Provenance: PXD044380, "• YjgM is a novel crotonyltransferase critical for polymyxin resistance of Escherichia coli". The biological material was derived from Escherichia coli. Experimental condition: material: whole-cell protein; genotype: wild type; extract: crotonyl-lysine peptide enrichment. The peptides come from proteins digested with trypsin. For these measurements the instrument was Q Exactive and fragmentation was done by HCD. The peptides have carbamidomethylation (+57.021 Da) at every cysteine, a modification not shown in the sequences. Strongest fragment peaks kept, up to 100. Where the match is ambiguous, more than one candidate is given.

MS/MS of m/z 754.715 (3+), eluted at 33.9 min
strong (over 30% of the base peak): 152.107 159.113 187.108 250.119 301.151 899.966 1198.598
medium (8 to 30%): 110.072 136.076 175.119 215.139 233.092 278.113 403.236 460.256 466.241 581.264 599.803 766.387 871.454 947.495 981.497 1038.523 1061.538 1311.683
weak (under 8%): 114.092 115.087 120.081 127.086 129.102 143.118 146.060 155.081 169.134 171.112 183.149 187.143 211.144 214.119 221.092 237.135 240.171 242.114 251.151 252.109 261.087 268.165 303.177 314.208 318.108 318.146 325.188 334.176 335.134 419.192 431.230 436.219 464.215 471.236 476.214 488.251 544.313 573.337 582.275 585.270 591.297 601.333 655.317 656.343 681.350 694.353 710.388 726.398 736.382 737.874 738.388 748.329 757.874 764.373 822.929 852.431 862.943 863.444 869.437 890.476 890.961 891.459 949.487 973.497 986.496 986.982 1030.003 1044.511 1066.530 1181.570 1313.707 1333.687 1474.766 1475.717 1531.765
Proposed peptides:
1. SVNYGPLGYIHNGK(+68.03)IDYQR, 99%
Modifications: crotonylation on K14 | Matched intensity: 76% | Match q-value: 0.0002 | Protein match: L-asparaginase 2 (ansB, P00805) | Location: 195-213 | Species: Escherichia coli
Peak assignments: Imm-H = 110.072, int GP-CO = 127.086, Imm-Y = 136.076, int LG-CO = 143.118, int GP = 155.081, a2 = 159.113, int LG = 171.112, y1 = 175.119, int PL-CO = 183.149, b2 = 187.108, int PL = 211.144, int VN = 214.119, int YG = 221.092, int NY-CO = 250.119, int IH = 251.151, int HN = 252.109, int GPL = 268.165, int NY = 278.113, b3 = 301.151, y2 = 303.177, int YGP = 318.146, int GPLG = 325.188, int LGY = 334.176, int NYG = 335.134, int YGPL = 431.230, a4 = 436.219, b4 = 464.215, y3 = 466.241, int GYIH = 471.236, int PLGYI = 544.313, y4 = 581.264, y9 2+ = 599.803, y10 2+ = 656.343, y5 = 694.353, y11 2+ = 737.874, y12-NH3 2+ = 757.874, y12 2+ = 766.387, y13 2+ = 822.929, y14-NH3 2+ = 862.943, y14-NH3 2+ isotope = 863.444, y14 2+ = 871.454, y6 = 890.476, y15-H2O 2+ = 890.961, y15-NH3 2+ = 891.459, y15 2+ = 899.966, y7 = 947.495, y16 2+ = 981.497, y17-NH3 2+ = 1030.003, y17 2+ = 1038.523, b18 2+ = 1044.511, y8 = 1061.538, y9-NH3 = 1181.570, y9 = 1198.598, y10 = 1311.683, y12 = 1531.765